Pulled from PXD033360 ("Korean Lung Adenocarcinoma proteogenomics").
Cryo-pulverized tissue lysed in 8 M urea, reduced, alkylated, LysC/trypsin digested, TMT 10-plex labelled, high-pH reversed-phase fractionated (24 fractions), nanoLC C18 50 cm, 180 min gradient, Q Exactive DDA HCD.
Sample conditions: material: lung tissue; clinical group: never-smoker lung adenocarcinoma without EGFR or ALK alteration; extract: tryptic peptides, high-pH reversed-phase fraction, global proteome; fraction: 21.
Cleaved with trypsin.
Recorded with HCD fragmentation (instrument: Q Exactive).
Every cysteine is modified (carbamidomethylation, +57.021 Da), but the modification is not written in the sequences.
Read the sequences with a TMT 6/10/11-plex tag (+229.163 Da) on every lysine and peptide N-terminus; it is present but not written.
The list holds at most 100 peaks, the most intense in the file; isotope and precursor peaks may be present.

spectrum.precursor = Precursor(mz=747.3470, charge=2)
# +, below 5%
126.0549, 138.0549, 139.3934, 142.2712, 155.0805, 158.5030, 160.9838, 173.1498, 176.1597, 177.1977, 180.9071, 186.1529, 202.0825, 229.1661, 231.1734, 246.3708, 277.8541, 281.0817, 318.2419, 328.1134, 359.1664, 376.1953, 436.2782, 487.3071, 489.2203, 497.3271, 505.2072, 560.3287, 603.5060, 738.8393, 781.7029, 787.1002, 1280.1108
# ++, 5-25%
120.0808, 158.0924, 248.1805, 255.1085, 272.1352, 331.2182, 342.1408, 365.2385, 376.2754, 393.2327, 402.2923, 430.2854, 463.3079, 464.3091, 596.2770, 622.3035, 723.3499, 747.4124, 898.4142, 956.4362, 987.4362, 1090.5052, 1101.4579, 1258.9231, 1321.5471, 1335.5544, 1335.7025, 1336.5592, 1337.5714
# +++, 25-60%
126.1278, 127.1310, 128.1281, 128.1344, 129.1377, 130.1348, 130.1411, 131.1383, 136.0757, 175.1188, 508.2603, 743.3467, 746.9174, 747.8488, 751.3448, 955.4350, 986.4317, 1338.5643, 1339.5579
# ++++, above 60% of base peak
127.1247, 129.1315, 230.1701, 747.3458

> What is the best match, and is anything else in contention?
YDNEFGYSNR
Conf.: 99%

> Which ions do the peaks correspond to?
120.0808 is imm. F | 126.1278 is reporter | 127.1247 is reporter | 127.1310 is reporter | 128.1281 is reporter | 128.1344 is reporter | 129.1315 is reporter | 129.1377 is reporter | 130.1348 is reporter | 130.1411 is reporter | 131.1383 is reporter | 136.0757 is imm. Y | 158.0924 is y1-NH3 | 175.1188 is y1 | 202.0825 is internal SN | 230.1701 is tag ion | 231.1734 is tag ion isotope | 272.1352 is y2-NH3 | 359.1664 is y3-NH3 | 365.2385 is a1 | 376.1953 is y3 | 393.2327 is b1 | 508.2603 is b2 | 596.2770 is y5 | 622.3035 is b3 | 723.3499 is a4 | 738.8393 is parent-NH3^2+ | 743.3467 is y6 | 747.3458 is parent^2+ | 747.8488 is parent^2+ isotope | 751.3448 is b4 | 898.4142 is b5 | 955.4350 is b6 | 956.4362 is b6 isotope | 986.4317 is y8 | 987.4362 is y8 isotope | 1101.4579 is y9

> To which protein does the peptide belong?
Glyceraldehyde-3-phosphate dehydrogenase (GAPDH, P04406), residues 314 to 323.

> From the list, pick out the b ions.
b1, b2, b3, b4, b5 and b6.

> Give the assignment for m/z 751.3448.
It is b4 at m/z 751.3448: the first 4 residues (YDNE), charge 1+.